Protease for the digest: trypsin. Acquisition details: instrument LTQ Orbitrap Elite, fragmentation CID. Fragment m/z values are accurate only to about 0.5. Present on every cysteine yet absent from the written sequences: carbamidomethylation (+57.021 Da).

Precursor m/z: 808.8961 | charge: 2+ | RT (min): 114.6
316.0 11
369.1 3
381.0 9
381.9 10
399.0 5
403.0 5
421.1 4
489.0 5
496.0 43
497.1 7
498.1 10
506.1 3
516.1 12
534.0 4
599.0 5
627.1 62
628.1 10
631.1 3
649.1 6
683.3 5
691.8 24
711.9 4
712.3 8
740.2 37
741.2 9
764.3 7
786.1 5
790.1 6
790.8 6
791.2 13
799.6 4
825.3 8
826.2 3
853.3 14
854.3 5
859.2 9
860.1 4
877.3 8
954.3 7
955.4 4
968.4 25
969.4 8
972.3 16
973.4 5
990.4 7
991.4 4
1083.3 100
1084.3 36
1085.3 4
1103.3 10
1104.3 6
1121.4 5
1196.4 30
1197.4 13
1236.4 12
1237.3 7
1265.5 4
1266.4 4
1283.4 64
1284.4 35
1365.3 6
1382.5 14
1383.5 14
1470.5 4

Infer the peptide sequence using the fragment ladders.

Charge 2+ and m/z 808.8961 put the neutral mass of the precursor at 1615.778 Da.

y ladder, starting at 19.018 for water plus a proton, read from the C-terminus:
y? 381.0: +362.0 = a gap, left open
y? 496.0: +115.0 = D
y? 627.1: +131.1 = M
y? 740.2: +113.1 = L/I
y? 853.3: +113.1 = L/I
y? 968.4: +115.1 = D
y? 1083.3: +114.9 = D
y? 1196.4: +113.1 = L/I
y? 1283.4: +87.0 = S
y? 1382.5: +99.1 = V
The whole peptide (MH+) lies 234.3 above the last y ion, matching a gap that fits A + Y, or F + S, or H + P, or M(+15.99) + S (order open)

Reading from the N-terminal end, the b series starts at a proton (1.007):
b? 421.1: +420.1 = a gap, left open
b? 534.0: +112.9 = L/I
b? 649.1: +115.1 = D
b? 764.3: +115.2 = D
b? 877.3: +113.0 = L/I
b? 990.4: +113.1 = L/I
b? 1121.4: +131.0 = M
b? 1236.4: +115.0 = D
b? 1383.5: +147.1 = F
b? 1470.5: +87.0 = S
Gap from the last b ion to MH+ - H2O: 128.3 = K/Q

So far the sequence reads [234.3]VSLDDLLMDFS(K/Q), with masses in place of the unread parts. Mass does not tell L from I, so L stands for either.

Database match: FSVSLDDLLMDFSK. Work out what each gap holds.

- FS: calculated 234.100, observed 234.3
Peptide mass: 1615.780 Da (calculated).

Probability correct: 99%
Peak annotations:
- 316.0: b3-H2O+
- 381.0: y3+
- 403.0: b4-H2O+
- 421.1: b4+
- 496.0: y4+
- 497.1: y4+ isotope
- 506.1: a5+
- 516.1: b5-H2O+
- 534.0: b5+
- 627.1: y5+
- 628.1: y5+ isotope
- 631.1: b6-H2O+
- 649.1: b6+
- 691.8: y12++
- 740.2: y6+
- 741.2: y6+ isotope
- 764.3: b7+
- 853.3: y7+
- 854.3: y7+ isotope
- 859.2: b8-H2O+
- 860.1: b8-H2O+ isotope
- 877.3: b8+
- 968.4: y8+
- 969.4: y8+ isotope
- 972.3: b9-H2O+
- 990.4: b9+
- 991.4: b9+ isotope
- 1083.3: y9+
- 1084.3: y9+ isotope
- 1103.3: b10-H2O+
- 1104.3: b10-H2O+ isotope
- 1121.4: b10+
- 1196.4: y10+
- 1197.4: y10+ isotope
- 1236.4: b11+
- 1237.3: b11+ isotope
- 1265.5: y11-H2O+
- 1283.4: y11+
- 1284.4: y11+ isotope
- 1382.5: y12+
- 1383.5: b12+
- 1470.5: b13+